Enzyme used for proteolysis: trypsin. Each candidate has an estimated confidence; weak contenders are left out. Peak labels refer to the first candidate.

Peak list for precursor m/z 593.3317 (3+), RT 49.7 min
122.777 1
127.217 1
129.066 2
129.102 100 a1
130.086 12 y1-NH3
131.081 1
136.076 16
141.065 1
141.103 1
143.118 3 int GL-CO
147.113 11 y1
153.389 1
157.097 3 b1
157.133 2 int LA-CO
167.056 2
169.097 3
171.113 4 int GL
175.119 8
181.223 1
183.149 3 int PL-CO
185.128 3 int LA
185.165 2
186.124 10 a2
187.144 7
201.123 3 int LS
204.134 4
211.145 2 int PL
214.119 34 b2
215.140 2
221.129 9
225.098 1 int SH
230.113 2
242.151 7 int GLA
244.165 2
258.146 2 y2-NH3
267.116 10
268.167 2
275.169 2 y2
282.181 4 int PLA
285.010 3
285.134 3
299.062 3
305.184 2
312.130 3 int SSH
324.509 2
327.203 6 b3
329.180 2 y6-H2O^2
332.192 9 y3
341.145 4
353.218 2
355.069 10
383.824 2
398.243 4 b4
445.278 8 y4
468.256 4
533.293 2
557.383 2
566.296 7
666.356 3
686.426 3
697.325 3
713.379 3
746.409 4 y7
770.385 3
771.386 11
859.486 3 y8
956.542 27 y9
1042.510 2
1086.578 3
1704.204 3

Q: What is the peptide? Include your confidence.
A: {"[Carbamidomethyl]-VGLALSSHPLATEIGQK": "90%"}